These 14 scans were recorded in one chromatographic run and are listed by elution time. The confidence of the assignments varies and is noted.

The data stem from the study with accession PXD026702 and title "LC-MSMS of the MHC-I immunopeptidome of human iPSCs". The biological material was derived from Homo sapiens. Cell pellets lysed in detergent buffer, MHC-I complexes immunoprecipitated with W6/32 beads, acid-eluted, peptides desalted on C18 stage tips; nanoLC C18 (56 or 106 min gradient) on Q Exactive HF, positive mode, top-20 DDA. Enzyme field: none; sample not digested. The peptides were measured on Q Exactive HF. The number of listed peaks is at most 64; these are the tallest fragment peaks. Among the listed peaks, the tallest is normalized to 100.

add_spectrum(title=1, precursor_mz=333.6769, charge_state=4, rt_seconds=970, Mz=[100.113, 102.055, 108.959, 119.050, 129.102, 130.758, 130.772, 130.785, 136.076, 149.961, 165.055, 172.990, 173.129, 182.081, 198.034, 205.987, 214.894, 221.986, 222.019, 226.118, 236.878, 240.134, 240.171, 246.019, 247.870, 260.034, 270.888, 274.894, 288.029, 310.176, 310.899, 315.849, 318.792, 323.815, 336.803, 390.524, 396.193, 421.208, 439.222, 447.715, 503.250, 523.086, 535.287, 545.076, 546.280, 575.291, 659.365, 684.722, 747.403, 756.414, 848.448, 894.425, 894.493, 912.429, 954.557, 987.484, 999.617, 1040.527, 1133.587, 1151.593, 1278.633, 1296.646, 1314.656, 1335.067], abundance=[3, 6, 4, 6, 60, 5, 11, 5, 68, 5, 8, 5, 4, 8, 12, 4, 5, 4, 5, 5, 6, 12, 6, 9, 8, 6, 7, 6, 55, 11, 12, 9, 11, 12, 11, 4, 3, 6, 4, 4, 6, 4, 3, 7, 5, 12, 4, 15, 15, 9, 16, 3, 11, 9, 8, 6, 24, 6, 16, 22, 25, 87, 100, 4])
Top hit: KKYDKETEKY (99%)
Chemical formula: C60H94N14O20; From protein: Rho GTPase-activating protein 26 (ARHGAP26, Q9UNA1)
Annotated peaks:
102.06 imm. E
129.10 b2++
136.08 imm. Y
182.08 y1
240.17 b2-NH3
310.18 y2
421.21 y3-H2O
439.22 y3
447.72 y7-H2O++
503.25 b8-NH3++
535.29 b4
894.43 y7-H2O
912.43 y7
1133.59 b9-NH3

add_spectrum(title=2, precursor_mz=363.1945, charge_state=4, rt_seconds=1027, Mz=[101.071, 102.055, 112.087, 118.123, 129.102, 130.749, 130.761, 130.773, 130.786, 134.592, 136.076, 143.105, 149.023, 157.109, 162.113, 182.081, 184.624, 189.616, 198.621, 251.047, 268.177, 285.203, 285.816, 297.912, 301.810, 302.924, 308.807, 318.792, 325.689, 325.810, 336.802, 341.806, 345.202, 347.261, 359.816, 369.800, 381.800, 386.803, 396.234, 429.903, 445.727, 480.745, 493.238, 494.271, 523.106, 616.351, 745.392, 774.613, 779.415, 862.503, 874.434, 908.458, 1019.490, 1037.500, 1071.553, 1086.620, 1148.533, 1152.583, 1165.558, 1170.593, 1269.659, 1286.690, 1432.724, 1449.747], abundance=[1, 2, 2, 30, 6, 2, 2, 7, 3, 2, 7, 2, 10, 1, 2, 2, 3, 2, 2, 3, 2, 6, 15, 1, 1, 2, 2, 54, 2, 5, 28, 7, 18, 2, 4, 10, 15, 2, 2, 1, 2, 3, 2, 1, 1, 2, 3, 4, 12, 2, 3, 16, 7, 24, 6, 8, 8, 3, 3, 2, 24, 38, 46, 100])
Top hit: RKQEEERGRVY (99%)
Chemical formula: C60H100N22O20; From protein: Cytospin-A (SPECC1L, Q69YQ0)
Annotated peaks:
101.07 imm. Q
102.06 imm. E
112.09 imm. R-NH3
134.59 b2-NH3++
136.08 imm. Y
143.11 b2++
182.08 y1
198.62 b3-NH3++
268.18 b2-NH3
285.20 b2
325.69 y5++
396.23 b3-NH3
445.73 y7-H2O++
494.27 y4
779.42 y6
908.46 y7
1019.49 y8-H2O
1037.50 y8
1148.53 y9-NH3
1152.58 b9-NH3
1165.56 y9
1449.75 prec

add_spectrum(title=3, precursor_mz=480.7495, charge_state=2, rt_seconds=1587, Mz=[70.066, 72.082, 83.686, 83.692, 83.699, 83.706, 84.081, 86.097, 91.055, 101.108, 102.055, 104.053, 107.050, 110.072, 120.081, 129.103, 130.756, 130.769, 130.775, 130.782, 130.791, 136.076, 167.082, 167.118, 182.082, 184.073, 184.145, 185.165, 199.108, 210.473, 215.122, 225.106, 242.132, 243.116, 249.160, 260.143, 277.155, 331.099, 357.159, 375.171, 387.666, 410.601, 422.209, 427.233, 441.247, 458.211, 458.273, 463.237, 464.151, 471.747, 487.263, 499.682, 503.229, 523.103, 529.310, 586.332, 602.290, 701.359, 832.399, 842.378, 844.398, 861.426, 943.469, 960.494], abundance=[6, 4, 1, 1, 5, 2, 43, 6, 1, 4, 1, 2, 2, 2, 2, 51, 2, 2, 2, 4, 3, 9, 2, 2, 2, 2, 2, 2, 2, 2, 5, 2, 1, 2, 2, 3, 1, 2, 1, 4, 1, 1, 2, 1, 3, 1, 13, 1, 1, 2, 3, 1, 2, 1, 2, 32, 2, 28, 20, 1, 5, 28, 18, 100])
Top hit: KMDGAPSRV (99%)
Chemical formula: C39H69N13O13S; From protein: Polypyrimidine tract-binding protein 2 (PTBP2, Q9UKA9)
Annotated peaks:
70.07 imm. P
72.08 imm. V
84.08 imm. K-NH3
101.11 a1
104.05 imm. M
242.13 b2-H2O
243.12 b2-NH3
260.14 b2
357.16 b3-H2O
375.17 b3
422.21 b8++
441.25 y4-NH3
458.27 y4
471.75 prec-H2O++
503.23 b5
529.31 y5
586.33 y6
701.36 y7
832.40 y8
960.49 prec

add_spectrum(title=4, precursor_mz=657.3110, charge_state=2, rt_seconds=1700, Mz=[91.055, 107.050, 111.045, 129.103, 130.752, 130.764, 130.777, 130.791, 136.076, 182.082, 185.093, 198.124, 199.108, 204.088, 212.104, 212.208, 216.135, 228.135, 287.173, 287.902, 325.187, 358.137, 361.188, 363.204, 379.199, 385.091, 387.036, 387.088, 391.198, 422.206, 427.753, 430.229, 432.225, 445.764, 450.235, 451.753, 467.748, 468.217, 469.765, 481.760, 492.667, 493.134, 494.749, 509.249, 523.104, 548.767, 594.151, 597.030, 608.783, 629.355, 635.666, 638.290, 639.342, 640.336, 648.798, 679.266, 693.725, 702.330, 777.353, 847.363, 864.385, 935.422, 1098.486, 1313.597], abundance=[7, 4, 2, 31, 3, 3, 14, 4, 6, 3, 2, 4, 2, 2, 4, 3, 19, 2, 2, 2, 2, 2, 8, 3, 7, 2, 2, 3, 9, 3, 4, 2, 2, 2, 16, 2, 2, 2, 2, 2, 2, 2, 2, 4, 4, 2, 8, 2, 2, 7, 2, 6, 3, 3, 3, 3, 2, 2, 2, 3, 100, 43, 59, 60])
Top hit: SKYAPEEGNRY (99%)
Chemical formula: C57H84N16O20; From protein: E3 ubiquitin-protein ligase UHRF2 (UHRF2, Q96PU4)
Annotated peaks:
136.08 imm. Y
182.08 y1
198.12 b2-H2O
199.11 b2-NH3
216.14 b2
361.19 b3-H2O
363.20 internal-KYA
379.20 b3
432.23 b4-H2O
450.24 b4
468.22 y8++
509.25 y4
638.29 y5
648.80 prec-NH3++
847.36 y7-NH3
864.39 y7
935.42 y8
1098.49 y9

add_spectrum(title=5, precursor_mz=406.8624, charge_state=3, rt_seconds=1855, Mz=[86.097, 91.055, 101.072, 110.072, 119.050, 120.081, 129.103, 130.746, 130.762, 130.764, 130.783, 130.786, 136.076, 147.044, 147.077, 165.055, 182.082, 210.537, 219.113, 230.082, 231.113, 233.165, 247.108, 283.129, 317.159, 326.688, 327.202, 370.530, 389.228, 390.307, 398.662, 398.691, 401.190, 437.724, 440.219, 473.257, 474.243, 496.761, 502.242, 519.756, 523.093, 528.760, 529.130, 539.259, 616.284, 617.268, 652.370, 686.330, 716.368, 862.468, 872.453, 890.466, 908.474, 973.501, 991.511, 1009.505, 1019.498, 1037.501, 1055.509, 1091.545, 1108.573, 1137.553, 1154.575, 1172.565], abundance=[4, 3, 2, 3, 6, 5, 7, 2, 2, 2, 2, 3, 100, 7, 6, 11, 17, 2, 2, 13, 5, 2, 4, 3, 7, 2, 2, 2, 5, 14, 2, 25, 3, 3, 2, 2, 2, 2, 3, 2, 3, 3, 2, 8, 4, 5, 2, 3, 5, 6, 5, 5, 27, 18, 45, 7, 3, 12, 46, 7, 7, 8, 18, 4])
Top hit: YM(+15.99)FRHKGTY (99%)
Chemical formula: C56H79N15O14S; From protein: Contactin-associated protein-like 2 (CNTNAP2, Q9UHC6)
Annotated peaks:
110.07 imm. H
120.08 imm. F
136.08 imm. Y
182.08 y1
247.11 b2-CH4SO
283.13 y2
401.19 prec-NH3+++
440.22 b6++
872.45 b7-CH4SO
890.47 y7-H2O
908.47 y7
973.50 b8-CH4SO
991.51 y8-CH4SO
1009.51 a8
1019.50 b8-H2O
1037.50 b8
1055.51 y8

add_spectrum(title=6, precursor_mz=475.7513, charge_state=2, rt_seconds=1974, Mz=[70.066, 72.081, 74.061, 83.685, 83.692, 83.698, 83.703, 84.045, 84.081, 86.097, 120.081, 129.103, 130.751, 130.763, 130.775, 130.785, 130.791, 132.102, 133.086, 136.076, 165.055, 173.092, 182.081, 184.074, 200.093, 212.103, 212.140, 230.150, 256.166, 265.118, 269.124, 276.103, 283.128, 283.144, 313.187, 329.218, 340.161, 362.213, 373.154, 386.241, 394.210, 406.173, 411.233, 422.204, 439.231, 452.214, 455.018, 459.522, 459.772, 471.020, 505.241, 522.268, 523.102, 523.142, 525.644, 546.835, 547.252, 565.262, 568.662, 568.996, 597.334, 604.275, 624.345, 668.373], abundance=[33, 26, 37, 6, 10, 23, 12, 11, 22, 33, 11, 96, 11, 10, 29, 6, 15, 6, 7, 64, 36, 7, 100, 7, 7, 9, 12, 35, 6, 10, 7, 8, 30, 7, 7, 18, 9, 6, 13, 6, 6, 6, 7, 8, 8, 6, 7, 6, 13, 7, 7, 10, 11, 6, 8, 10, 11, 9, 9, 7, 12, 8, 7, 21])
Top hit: TKVGPNATY (99%)
Chemical formula: C42H67N11O14; From protein: Melanoma-associated antigen D1 (MAGED1, Q9Y5V3)
Annotated peaks:
70.07 imm. P
72.08 imm. V
74.06 a1
84.08 imm. K-NH3
136.08 imm. Y
173.09 internal-AT
182.08 y1
212.10 internal-PN
212.14 b2-H2O
230.15 b2
265.12 y2-H2O
269.12 internal-GPN
283.13 y2
329.22 b3
340.16 internal-GPNA
386.24 b4
547.25 y5-H2O
565.26 y5
597.33 b6
604.28 y6-H2O
668.37 b7

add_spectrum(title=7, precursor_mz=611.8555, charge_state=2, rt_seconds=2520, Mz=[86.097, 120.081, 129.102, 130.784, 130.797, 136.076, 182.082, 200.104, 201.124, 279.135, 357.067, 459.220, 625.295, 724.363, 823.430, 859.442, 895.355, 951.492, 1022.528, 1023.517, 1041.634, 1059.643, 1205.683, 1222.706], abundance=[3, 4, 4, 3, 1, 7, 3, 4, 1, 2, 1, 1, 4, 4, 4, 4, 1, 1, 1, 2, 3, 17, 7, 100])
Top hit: YKRNPILRY (90%)
Chemical formula: C57H91N17O13; From protein: Unconventional myosin-X (MYO10, Q9HD67)
Annotated peaks:
86.10 imm. L/I
136.08 imm. Y
182.08 y1
1041.63 b8
1059.64 y8
1222.71 prec

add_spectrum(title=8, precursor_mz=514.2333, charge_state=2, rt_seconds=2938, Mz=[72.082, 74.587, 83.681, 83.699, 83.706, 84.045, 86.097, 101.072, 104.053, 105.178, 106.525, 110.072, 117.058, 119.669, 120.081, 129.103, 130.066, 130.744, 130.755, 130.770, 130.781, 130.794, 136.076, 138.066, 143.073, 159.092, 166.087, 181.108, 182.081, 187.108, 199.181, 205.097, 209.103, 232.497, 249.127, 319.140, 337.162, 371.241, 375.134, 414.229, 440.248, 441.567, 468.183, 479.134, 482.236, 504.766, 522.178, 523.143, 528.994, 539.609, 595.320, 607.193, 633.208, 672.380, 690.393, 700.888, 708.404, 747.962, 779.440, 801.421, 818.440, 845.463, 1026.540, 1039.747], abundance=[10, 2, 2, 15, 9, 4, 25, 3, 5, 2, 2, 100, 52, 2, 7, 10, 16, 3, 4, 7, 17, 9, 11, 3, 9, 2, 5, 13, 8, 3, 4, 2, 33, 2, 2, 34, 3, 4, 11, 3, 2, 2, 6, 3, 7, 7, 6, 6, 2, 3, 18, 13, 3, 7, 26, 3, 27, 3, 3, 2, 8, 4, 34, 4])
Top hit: HADGSLNQW (40%)
Annotated peaks:
84.05 imm. Q-NH3
86.10 imm. L/I
101.07 imm. Q
110.07 imm. H
159.09 imm. W
181.11 a2
205.10 y1
209.10 b2
468.18 b5
Probable co-eluting peptide: HATTALLHY/2 at m/z 513.77, with y1 182.08, y2 319.14, b5 482.24, b6 595.32, b7 708.40, y7 818.44, b8 845.46

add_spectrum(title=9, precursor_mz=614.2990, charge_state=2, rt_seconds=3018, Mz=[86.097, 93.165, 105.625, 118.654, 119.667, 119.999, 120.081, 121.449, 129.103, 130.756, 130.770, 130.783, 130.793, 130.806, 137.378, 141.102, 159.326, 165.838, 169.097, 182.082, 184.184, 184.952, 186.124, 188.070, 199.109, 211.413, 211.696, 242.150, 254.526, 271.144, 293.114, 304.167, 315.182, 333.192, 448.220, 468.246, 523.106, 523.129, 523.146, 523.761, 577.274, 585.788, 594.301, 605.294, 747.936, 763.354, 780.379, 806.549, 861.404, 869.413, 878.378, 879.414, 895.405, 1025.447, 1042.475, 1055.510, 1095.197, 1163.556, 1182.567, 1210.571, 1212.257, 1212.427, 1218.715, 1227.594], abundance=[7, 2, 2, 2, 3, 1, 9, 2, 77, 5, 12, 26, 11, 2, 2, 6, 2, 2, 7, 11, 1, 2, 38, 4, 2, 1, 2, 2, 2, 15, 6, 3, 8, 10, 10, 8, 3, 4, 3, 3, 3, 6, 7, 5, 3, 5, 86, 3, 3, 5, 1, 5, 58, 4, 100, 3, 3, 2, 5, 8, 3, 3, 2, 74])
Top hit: GKFDWRQQY (99%)
Chemical formula: C57H78N16O15; From protein: ER membrane protein complex subunit 1 (EMC1, Q8N766)
Annotated peaks:
120.08 imm. F
169.10 b2-NH3
182.08 y1
186.12 b2
293.11 y2-NH3
315.18 b3-H2O
333.19 b3
448.22 b4
523.76 b8++
577.27 y4-NH3
585.79 y8++
594.30 y4
605.29 prec-H2O++
763.35 y5-NH3
780.38 y5
878.38 y6-NH3
895.41 y6
1025.45 y7-NH3
1042.48 y7
1227.59 prec

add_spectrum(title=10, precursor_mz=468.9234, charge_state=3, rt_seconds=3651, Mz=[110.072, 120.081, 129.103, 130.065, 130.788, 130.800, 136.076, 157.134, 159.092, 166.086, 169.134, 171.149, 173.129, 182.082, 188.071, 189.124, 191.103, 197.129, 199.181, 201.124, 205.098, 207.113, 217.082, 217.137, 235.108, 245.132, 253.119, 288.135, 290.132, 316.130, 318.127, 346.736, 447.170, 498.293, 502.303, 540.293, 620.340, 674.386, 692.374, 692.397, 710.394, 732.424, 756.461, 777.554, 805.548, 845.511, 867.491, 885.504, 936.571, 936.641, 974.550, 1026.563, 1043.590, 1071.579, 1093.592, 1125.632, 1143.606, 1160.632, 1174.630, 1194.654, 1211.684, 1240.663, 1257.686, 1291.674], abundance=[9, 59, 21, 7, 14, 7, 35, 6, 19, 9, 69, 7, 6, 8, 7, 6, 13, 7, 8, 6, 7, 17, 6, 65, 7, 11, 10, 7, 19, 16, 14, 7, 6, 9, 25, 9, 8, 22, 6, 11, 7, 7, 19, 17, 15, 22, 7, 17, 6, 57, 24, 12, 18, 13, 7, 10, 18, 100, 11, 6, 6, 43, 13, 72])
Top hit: LMWELEKKSAVA (99%)
Chemical formula: C64H105N15O18S; From protein: Eukaryotic translation initiation factor 3 subunit H (EIF3H, O15372)
Annotated peaks:
159.09 imm. W
189.12 y2
217.14 a2
245.13 b2
447.17 internal-MWE
732.42 y7
845.51 y8
974.55 y9
1143.61 y10-NH3
1160.63 y10
1291.67 y11

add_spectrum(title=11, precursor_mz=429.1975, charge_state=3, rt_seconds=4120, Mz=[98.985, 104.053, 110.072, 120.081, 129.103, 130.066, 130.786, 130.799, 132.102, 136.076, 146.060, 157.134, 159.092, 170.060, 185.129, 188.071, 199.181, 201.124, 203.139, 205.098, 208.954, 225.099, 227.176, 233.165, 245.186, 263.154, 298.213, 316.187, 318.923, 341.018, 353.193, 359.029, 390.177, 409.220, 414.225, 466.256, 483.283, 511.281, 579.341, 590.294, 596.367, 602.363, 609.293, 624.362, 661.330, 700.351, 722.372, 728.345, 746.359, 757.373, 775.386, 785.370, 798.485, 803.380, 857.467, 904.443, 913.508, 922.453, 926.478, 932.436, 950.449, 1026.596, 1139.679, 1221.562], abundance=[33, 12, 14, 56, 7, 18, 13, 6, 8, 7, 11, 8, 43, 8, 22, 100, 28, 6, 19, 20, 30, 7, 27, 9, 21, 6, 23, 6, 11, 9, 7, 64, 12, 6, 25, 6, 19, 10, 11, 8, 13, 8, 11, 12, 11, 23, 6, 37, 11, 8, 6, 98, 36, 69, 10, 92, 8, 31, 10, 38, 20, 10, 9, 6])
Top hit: EALHASHGFMW (99%)
Chemical formula: C59H80N16O15S; From protein: NADH dehydrogenase [ubiquinone] 1 alpha subcomplex subunit 13 (NDUFA13, Q9P0J0)
Annotated peaks:
104.05 imm. M
110.07 imm. H
120.08 imm. F
159.09 imm. W
205.10 y1
409.22 internal-LHAS
728.35 b7-H2O
746.36 b7
775.39 a8
785.37 b8-H2O
803.38 b8
922.45 a9
932.44 b9-H2O
950.45 b9

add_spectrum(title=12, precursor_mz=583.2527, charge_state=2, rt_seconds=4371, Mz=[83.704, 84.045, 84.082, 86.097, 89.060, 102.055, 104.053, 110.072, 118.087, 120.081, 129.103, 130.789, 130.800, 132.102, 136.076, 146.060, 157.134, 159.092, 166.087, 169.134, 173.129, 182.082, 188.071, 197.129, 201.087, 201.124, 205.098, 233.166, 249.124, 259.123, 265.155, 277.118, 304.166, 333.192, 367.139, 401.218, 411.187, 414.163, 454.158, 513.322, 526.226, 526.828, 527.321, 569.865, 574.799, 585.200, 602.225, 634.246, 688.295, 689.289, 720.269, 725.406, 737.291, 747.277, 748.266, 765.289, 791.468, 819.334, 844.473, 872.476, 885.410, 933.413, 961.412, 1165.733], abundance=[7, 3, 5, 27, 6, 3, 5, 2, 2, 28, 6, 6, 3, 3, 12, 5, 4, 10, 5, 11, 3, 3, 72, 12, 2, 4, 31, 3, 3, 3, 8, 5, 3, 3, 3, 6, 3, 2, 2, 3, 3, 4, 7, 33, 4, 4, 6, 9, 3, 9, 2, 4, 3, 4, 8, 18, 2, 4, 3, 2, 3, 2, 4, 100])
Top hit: YPDSNGMPVW (90%)
Chemical formula: C53H72N12O16S; From protein: Protein Hikeshi (HIKESHI, Q53FT3)
Annotated peaks:
104.05 imm. M
136.08 imm. Y
159.09 imm. W
205.10 y1
304.17 y2
401.22 y3
634.25 b6
737.29 a7
747.28 b7-H2O
748.27 b7-NH3
765.29 b7
933.41 a9
961.41 b9

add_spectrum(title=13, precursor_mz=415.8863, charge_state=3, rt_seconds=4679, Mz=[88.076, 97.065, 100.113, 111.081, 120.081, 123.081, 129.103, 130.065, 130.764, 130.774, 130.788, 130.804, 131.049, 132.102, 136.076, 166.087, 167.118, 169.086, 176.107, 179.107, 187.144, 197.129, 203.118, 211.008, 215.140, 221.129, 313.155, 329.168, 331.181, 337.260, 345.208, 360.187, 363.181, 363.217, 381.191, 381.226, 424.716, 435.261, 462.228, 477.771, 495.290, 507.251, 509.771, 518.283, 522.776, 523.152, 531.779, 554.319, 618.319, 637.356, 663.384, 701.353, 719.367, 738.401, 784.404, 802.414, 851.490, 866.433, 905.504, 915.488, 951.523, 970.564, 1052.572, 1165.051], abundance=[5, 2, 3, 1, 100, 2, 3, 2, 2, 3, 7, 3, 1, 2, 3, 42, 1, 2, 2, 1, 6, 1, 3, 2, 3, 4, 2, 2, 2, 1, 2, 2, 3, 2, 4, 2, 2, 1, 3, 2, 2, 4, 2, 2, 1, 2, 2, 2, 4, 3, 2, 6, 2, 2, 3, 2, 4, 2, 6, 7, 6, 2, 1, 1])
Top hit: RM(+15.99)WKTLTFF (95%)
Chemical formula: C60H88N14O13S; From protein: Cytochrome c oxidase subunit 6A1, mitochondrial (COX6A1, P12074)
Annotated peaks:
120.08 imm. F
166.09 y1
187.14 internal-TL-CO
197.13 internal-TL-H2O
215.14 internal-TL
313.16 y2
360.19 b5++
462.23 a3
531.78 b8-H2O++
554.32 b4-CH4SO
618.32 b4
701.35 b5-H2O
719.37 b5
915.49 b7-H2O

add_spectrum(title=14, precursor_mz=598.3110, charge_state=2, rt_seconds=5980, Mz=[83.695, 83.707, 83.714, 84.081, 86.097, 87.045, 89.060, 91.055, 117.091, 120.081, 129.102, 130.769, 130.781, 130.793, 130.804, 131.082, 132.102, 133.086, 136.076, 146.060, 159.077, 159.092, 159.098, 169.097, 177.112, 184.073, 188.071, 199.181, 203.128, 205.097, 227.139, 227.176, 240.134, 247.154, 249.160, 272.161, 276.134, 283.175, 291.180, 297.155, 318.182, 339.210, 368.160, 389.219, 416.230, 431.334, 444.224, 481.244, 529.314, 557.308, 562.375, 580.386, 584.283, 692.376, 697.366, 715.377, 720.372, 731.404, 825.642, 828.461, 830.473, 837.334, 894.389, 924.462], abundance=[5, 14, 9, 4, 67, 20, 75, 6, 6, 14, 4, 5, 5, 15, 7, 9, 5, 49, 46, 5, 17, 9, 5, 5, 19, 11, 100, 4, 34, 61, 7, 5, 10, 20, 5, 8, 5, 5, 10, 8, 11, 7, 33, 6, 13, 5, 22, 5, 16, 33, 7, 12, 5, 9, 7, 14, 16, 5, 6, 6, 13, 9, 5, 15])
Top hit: SALPAAGFLYW (99%)
Chemical formula: C60H82N12O14; From protein: Very-long-chain 3-oxoacyl-CoA reductase (HSD17B12, Q53GQ0)
Annotated peaks:
86.10 imm. L/I
120.08 imm. F
131.08 a2
136.08 imm. Y
159.08 b2
159.09 imm. W
205.10 y1
240.13 internal-PAA
272.16 b3
276.13 internal-AGF
297.16 internal-PAAG
318.18 internal-GFL
368.16 y2
389.22 internal-AGFL
444.22 internal-PAAGF
481.24 y3
557.31 internal-PAAGFL
697.37 b8-H2O
715.38 b8
828.46 b9
924.46 y8